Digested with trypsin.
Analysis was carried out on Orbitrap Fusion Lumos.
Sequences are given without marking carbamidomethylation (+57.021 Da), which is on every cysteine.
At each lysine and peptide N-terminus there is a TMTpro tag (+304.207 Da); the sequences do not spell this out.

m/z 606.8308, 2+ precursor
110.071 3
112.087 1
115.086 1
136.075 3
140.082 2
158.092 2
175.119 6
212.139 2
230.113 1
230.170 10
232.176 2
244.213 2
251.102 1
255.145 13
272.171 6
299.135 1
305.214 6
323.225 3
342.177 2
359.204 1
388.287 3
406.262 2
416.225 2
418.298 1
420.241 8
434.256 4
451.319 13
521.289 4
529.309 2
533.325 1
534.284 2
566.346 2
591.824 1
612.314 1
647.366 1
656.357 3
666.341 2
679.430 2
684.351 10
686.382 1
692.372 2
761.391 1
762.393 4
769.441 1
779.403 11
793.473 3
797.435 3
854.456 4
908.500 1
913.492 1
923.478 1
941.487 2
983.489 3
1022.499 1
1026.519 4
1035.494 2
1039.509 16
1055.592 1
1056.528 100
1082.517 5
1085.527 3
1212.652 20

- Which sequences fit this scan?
  #1 ESYIGSPR, probability 0.99

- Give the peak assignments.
  112.09 -> imm. R-NH3 | 136.08 -> imm. Y | 158.09 -> y1-NH3 | 175.12 -> y1 | 255.15 -> y2-NH3 | 272.17 -> y2 | 305.21 -> cleaved tag | 342.18 -> y3-NH3 | 359.20 -> y3 | 406.26 -> a1 | 416.23 -> y4 | 434.26 -> b1 | 521.29 -> b2 | 529.31 -> y5 | 656.36 -> a3 | 666.34 -> b3-H2O | 684.35 -> b3 | 692.37 -> y6 | 761.39 -> y7-H2O | 769.44 -> a4 | 779.40 -> y7 | 797.44 -> b4 | 854.46 -> b5 | 913.49 -> a6 | 923.48 -> b6-H2O | 941.49 -> b6 | 1212.65 -> parent

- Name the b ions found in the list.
  b1, b2, b3, b4, b5 and b6.

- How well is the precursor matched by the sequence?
  The calculated m/z is 606.8308, so the error is 0.0 ppm.

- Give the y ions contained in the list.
  y1, y2, y3, y4, y5, y6 and y7.

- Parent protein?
  SUN domain-containing protein 2 (Sun2, Q8BJS4), residues 78 to 85; it is shared, with other genes numbering 1.